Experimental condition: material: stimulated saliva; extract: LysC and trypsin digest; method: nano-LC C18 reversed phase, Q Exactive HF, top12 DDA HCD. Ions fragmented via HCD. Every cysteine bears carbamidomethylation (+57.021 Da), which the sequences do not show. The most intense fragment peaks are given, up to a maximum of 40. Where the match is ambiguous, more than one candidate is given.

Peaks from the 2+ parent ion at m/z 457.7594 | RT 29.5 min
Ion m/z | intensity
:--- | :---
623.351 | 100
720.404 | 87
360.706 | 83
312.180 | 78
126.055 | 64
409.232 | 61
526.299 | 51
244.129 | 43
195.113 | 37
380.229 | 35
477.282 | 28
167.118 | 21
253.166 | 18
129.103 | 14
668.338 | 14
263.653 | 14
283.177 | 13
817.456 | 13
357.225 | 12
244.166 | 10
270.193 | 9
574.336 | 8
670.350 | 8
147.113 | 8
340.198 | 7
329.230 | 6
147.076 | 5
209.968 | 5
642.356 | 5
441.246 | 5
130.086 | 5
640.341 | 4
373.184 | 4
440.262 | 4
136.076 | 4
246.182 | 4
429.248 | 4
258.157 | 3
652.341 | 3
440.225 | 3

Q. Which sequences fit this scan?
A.
1. PPPPPGQPK, near certain

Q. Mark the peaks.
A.
ion	m/z
y1-H2O	129.10
y1-NH3	130.09
y1	147.11
a2	167.12
b2	195.11
y2	244.17
y5²⁺	263.65
y6²⁺	312.18
y7²⁺	360.71
y8²⁺	409.23
y4	429.25
y5	526.30
y6	623.35
y7	720.40
y8	817.46

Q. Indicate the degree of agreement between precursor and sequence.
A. We calculate m/z 457.7584, so the error is +2.3 ppm.

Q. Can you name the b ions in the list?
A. b2.